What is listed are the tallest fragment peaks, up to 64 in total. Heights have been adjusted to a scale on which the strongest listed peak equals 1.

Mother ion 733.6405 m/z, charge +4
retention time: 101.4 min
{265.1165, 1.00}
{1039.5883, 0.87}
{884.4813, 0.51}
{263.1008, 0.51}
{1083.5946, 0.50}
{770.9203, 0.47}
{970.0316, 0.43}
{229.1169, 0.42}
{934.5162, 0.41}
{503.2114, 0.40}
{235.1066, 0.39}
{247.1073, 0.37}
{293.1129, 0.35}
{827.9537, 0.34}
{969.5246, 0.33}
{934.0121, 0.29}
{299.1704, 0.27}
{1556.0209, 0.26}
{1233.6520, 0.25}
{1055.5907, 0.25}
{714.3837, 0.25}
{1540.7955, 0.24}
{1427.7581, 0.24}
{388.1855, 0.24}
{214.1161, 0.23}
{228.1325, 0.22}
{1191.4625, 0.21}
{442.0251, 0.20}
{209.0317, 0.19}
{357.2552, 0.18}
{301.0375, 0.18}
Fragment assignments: 228.1325 (internal-NI), 229.1169 (internal-ID), 235.1066 (internal-DF-CO), 263.1008 (internal-DF), 265.1165 (a2), 293.1129 (b2), 299.1704 (internal-VQA), 388.1855 (b3-H2O), 503.2114 (b4-H2O), 714.3837 (y13++), 770.9203 (y14++), 884.4813 (y16++), 934.0121 (y17++), 934.5162 (y17++ isotope), 969.5246 (y18++), 970.0316 (y18++ isotope), 1039.5883 (y9), 1233.6520 (y11), 1427.7581 (y13)
Peptide: EYIDFVGGIAVNILGHGHPDLVQAIQR
Estimated confidence: fairly high
Other contenders: none close
Modified residues: none; Molecular formula: C133H207N37O38; Monoisotopic mass: 2930.5403 Da; Error: -2.5 ppm; Intensity explained: 71%; Bonds covered: 8 of 26; Residues whose order the peaks leave open: E1-Y2, I3-I9, N12-I13, G15-H16, G17-H18, P19-R27

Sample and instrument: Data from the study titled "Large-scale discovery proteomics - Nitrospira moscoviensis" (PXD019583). Organism: Nitrospira moscoviensis. Recorded for this sample: run type: fraction series; strain: M-1; genome: NZ_CP011801.1; material: cells; medium: NOB mineral salts medium with nitrite; setting: membrane bioreactor, steady state; extract: soluble protein fraction, high pH reversed-phase fractionated; fraction: high pH fraction 2. Proteins were cut into peptides with trypsin. Instrument for these spectra: Q Exactive.